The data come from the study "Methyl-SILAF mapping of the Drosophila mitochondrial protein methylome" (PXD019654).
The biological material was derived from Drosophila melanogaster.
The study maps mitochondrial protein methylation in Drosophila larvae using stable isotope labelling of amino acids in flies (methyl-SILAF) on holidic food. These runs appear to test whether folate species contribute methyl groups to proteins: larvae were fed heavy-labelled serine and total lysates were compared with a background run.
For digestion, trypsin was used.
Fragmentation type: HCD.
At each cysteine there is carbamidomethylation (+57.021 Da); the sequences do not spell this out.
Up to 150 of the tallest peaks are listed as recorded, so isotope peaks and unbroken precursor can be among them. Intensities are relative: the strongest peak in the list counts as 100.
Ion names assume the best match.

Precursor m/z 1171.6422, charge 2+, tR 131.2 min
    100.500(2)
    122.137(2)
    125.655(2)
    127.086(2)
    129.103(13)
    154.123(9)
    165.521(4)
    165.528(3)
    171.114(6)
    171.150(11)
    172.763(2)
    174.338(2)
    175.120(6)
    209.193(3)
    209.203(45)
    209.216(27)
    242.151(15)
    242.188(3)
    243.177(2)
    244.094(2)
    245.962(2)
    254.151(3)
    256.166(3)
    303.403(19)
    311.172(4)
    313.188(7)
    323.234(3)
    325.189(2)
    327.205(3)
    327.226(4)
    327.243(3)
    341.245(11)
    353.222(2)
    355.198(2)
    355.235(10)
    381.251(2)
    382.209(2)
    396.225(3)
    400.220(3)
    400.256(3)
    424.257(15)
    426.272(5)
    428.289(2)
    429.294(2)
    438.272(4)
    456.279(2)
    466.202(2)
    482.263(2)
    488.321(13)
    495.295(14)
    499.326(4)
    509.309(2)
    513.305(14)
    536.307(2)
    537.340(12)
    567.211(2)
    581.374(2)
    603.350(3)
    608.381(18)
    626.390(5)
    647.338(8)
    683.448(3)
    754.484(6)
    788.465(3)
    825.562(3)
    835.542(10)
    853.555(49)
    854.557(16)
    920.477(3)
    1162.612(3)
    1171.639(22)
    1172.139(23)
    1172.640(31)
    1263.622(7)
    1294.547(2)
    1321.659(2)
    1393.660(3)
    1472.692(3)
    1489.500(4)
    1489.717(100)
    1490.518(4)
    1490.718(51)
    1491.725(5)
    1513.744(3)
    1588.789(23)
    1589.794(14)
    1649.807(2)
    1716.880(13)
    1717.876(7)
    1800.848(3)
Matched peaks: 171.11 b2+ | 175.12 y1+ | 242.15 b3+ | 242.19 int LK | 256.17 int AIA | 327.24 a4+ | 355.24 b4+ | 400.26 int ASLK | 426.27 b5+ | 428.29 int SLKV | 488.32 y4+ | 495.30 b6-H2O+ | 513.31 b6+ | 603.35 y5+ | 608.38 b7-H2O+ | 626.39 b7+ | 754.48 b8+ | 825.56 a9+ | 835.54 b9-H2O+ | 853.56 b9+ | 854.56 b9+ isotope | 920.48 y7+ | 1171.64 precursor++ | 1172.14 precursor++ isotope | 1172.64 precursor++ 2nd isotope | 1263.62 y11+ | 1472.69 y13-NH3+ | 1489.72 y13+ | 1490.72 y13+ isotope | 1491.73 y13+ 2nd isotope | 1588.79 y14+ | 1589.79 y14+ isotope | 1716.88 y15+ | 1717.88 y15+ isotope
Candidate: AVAIASLKVPEANSAWMDTVIR [firm]
Formula: C104H172N28O31S | Precursor error: +10.0 ppm | Intensity explained: 63% | Precursor neutral mass: 2341.270 Da